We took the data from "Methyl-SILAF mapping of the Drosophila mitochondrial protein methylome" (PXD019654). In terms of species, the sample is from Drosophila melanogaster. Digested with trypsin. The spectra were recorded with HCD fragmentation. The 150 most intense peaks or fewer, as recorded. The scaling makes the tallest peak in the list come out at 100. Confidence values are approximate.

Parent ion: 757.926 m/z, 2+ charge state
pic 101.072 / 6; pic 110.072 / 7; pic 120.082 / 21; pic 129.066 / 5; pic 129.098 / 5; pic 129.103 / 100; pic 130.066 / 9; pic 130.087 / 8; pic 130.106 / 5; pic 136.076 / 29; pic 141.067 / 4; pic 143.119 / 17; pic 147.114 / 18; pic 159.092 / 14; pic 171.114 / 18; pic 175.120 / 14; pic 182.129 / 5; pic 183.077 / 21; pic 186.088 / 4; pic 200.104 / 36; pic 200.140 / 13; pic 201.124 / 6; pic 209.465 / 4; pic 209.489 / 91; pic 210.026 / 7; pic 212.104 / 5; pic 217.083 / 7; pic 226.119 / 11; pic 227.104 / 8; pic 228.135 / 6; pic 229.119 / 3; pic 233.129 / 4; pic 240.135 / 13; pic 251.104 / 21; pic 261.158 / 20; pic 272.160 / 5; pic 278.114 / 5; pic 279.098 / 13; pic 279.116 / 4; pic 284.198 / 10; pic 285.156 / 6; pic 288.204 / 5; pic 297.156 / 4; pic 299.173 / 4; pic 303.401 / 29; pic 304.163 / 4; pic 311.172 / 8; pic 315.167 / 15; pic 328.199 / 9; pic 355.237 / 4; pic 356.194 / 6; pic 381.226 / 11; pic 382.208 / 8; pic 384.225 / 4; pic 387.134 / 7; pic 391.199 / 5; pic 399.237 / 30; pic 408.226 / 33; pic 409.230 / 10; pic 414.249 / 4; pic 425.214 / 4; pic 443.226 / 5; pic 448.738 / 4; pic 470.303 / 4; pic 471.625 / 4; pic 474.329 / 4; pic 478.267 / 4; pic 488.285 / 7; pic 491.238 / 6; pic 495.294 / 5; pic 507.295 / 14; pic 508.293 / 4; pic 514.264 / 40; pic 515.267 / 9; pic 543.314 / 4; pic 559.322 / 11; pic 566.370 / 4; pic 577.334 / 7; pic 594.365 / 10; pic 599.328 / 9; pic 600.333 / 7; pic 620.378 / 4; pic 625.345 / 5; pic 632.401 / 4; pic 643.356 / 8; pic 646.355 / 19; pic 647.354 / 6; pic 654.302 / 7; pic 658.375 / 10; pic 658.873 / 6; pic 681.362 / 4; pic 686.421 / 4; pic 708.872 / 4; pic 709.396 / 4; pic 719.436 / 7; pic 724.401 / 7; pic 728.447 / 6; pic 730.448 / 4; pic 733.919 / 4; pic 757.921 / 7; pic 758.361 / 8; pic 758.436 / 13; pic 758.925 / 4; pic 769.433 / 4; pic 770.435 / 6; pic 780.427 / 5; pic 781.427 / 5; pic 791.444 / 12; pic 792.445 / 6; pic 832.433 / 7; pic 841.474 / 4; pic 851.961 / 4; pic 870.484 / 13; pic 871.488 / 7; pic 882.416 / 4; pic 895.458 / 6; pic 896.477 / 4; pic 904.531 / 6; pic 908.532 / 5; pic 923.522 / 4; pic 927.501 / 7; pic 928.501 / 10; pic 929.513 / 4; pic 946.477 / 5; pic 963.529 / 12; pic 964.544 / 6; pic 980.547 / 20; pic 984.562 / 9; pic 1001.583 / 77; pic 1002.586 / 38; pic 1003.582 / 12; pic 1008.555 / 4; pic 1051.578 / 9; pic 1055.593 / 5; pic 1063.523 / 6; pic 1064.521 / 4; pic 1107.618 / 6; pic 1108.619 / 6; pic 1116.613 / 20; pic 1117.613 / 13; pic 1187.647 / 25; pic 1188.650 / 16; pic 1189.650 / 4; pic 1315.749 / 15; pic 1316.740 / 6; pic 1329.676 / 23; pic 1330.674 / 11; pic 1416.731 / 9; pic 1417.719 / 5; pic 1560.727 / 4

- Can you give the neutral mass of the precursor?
  Take the m/z, subtract 1.00728, multiply what remains by 2, and you get 1513.837 Da.

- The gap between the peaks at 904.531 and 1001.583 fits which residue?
  Difference 97.052, in line with proline (P) (residue mass 97.053).

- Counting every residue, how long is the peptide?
  The peptide has 14 residues.

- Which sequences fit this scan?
  AQKADPLGNLVFNK [0.99]

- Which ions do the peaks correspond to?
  [(101.07, "imm. Q"), (120.08, "imm. F"), (129.10, "y1-H2O"), (130.09, "y1-NH3"), (130.11, "y1-H2O M+1"), (147.11, "y1"), (183.08, "b2-NH3"), (200.10, "b2"), (261.16, "y2"), (285.16, "LGN internal"), (311.17, "b3-NH3"), (315.17, "KAD internal"), (328.20, "b3"), (381.23, "b4-H2O"), (382.21, "b4-NH3"), (384.23, "GNLV internal"), (391.20, "y3-NH3"), (399.24, "b4"), (408.23, "y3"), (409.23, "y3 M+1"), (443.23, "QKAD internal"), (495.29, "PLGNL internal"), (507.30, "y4"), (508.29, "y4 M+1"), (514.26, "b5"), (515.27, "b5 M+1"), (594.37, "PLGNLV internal"), (620.38, "y5"), (658.38, "y12^2"), (658.87, "y12^2 M+1"), (724.40, "b7"), (757.92, "parent^2"), (791.44, "y7"), (792.45, "y7 M+1"), (904.53, "y8"), (984.56, "y9-NH3"), (1001.58, "y9"), (1002.59, "y9 M+1"), (1003.58, "y9 M+2"), (1008.56, "b10"), (1107.62, "b11"), (1108.62, "b11 M+1"), (1116.61, "y10"), (1117.61, "y10 M+1"), (1187.65, "y11"), (1188.65, "y11 M+1"), (1189.65, "y11 M+2"), (1315.75, "y12"), (1316.74, "y12 M+1")]

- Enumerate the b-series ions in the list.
  b2, b3, b4, b5, b7, b10 and b11.